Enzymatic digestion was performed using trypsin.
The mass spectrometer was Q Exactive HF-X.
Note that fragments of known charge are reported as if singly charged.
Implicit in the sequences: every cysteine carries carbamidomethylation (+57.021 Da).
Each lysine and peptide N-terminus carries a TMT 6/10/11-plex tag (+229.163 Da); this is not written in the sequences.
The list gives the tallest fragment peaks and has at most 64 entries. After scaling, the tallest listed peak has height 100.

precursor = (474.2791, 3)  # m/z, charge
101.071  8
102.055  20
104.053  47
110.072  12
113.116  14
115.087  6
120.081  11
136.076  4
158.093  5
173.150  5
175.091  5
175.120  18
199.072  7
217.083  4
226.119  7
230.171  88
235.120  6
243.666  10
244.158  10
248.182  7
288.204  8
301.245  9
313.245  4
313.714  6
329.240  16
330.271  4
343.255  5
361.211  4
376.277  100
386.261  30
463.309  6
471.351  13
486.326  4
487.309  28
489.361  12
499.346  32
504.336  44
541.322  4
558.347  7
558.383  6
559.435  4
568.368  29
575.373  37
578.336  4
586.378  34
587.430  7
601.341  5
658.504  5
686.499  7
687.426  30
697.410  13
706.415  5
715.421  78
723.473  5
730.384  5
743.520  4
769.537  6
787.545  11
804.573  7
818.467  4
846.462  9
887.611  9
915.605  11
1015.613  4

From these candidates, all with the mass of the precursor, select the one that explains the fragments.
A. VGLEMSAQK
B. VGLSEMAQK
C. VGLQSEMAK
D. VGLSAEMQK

Choice B (VGLSEMAQK). The number of matched b and y ions is 7 for A, 10 for B, 4 for C and 6 for D.

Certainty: very strong, 99%
Annotation:
376.277	y1
504.336	y2
575.373	y3
706.415	y4
329.240	b1
386.261	b2
499.346	b3
586.378	b4
715.421	b5
846.462	b6
486.326	y2-H2O
487.309	y2-NH3
244.158	y2-NH3 2+
558.347	y3-NH3
568.368	b4-H2O
697.410	b5-H2O
301.245	a1
471.351	a3
558.383	a4
687.426	a5
818.467	a6
199.072	int. SE-H2O
217.083	int. SE
101.071	Q immonium
102.055	E immonium
104.053	M immonium
230.171	intact tag